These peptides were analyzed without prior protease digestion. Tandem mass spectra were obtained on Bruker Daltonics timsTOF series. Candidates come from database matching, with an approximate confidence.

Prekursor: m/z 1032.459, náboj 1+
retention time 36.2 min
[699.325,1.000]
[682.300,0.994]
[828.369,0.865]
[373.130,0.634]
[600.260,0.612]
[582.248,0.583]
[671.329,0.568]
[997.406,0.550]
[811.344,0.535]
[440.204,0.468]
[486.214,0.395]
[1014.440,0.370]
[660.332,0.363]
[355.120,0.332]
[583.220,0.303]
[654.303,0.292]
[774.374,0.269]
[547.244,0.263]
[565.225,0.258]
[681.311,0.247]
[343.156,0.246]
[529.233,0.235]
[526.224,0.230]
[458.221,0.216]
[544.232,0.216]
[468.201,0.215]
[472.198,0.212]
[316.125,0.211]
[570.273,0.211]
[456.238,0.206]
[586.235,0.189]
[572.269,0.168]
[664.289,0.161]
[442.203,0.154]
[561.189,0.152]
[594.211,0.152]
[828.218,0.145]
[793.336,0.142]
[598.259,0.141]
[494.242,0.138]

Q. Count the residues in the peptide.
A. 9 amino acid residues.

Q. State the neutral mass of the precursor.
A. 1031.452 Da, i.e. (m/z − 1.00728) × 1.

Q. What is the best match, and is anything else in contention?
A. EENIGGVEW (confident, 99%)

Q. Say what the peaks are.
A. 699.33 b7, 682.30 b7-NH3, 828.37 b8, 373.13 b3, 600.26 b6, 582.25 b6-H2O, 671.33 a7, 811.34 b8-NH3, 486.21 b4, 1014.44 precursor-H2O, 660.33 y6, 774.37 y7, 547.24 y5, 681.31 b7-H2O, 343.16 int(GGVE), 529.23 y5-H2O, 458.22 a4, 468.20 b4-H2O, 316.13 y2-H2O, 572.27 a6

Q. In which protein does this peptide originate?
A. General transcription factor 3C polypeptide 6 (GTF3C6, Q969F1), residues 117 to 125.

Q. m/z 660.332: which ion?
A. The peak at m/z 660.332 is y6: the last 6 residues (IGGVEW), charge 1+.

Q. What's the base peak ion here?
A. The peak at m/z 699.325 is the ion b7, which here means the first 7 residues (EENIGGV), charge 1+.

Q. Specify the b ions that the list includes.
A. b3, b4, b6, b7 and b8.